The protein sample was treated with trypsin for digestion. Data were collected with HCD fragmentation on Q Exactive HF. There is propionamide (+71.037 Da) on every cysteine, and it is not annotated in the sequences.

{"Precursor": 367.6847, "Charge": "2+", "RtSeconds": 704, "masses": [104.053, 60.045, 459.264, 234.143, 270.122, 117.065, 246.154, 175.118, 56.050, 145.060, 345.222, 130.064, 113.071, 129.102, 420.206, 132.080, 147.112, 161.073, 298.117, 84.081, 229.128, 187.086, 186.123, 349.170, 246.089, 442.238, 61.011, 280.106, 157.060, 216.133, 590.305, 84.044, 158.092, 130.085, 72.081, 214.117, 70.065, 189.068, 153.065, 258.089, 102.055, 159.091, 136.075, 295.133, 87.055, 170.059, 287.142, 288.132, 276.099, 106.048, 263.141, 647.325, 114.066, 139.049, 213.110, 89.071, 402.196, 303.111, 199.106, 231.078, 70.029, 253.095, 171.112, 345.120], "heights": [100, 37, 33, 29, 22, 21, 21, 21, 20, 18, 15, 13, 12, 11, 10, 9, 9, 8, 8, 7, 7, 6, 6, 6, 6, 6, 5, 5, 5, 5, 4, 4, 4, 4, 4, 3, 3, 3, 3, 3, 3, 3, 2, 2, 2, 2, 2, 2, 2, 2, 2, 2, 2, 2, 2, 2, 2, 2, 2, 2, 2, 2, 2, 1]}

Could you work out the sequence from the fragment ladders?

The precursor ion (m/z 367.6847, charge 2+) has a neutral mass of 733.355 Da.

y-ion series, C-terminus onward, starting at 19.018 (water plus a proton):
y1 175.118: +156.100 = R
y2 246.154: +71.036 = A
y3 345.222: +99.068 = V
y4 459.264: +114.042 = N
y5 590.305: +131.041 = M
y6 647.325: +57.020 = G
MH+ minus the last y ion: 87.04 = S

b ladder, read from the N-terminal end, beginning with a proton (1.007):
b2 145.060: +144.053 = possibly G + S (order not shown)
b3 276.099: +131.039 = M

The matched sequence, SGMNVAR, has a theoretical mass of 733.354 Da.

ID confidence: 99%
Matched peaks:
104.053 imm M
60.045 a1
459.264 y4
117.065 a2
246.154 y2
175.118 y1
145.060 b2
345.222 y3
161.073 int GM-CO
229.128 y2-NH3
186.123 int NV-CO
246.089 int MN
442.238 y4-NH3
590.305 y5
158.092 y1-NH3
72.081 imm V
214.117 int NV
189.068 int GM
258.089 b3-H2O
87.055 imm N
287.142 y5-NH3++
276.099 b3
647.325 y6
303.111 int GMN
171.112 int VA